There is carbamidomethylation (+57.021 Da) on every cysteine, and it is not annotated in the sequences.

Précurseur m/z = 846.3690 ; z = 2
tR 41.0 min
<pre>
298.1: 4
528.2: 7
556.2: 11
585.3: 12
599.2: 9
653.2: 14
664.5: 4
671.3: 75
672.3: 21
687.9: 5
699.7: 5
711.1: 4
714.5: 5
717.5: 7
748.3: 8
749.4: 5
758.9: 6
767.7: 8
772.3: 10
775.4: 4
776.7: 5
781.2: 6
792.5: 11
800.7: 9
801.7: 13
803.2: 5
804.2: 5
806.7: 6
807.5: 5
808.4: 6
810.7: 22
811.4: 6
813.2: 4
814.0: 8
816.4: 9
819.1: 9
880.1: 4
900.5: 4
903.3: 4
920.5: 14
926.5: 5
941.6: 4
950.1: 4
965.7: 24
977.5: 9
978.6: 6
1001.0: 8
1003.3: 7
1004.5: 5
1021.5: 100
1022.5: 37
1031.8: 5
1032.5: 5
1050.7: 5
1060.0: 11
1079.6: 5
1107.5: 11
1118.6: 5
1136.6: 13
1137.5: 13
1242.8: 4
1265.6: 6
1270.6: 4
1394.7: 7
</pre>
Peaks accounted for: 585.3 y4, 748.3 y5, 920.5 y7, 1021.5 y8, 1136.6 y9, 1265.6 y10, 1394.7 y11, 298.1 b2, 556.2 b4, 671.3 b5, 772.3 b6, 1107.5 b9, 1270.6 b10, 1118.6 y9-H2O, 653.2 b5-H2O, 926.5 b8-H2O, 528.2 a4, 1079.6 a9, 672.3 b5 13C, 749.4 y5 13C, 1022.5 y8 13C
Best hit: [Formyl]-LREEDTATYYCSR - highly likely
Modifications: formylation on the N-terminus
Molecular formula: C70H106N20O27S
Error: -1.3 ppm
Backbone bonds with an ion: 8 of 12
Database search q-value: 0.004
Source protein: Anti-V3 immunglobulin heavy chain (A0A978W7C8)
Measured neutral mass: 1690.723 Da

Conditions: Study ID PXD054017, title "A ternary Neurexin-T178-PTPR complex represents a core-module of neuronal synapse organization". The study's record names Mus musculus and Rattus norvegicus. Sample conditions: material: brain membrane fraction; treatment: affinity purification with anti-NLGN3; method: Orbitrap Elite, CID top10. Digestion: trypsin. Peptide fragmentation: CID. Low-resolution MS/MS; allow 0.5 m/z on fragment masses.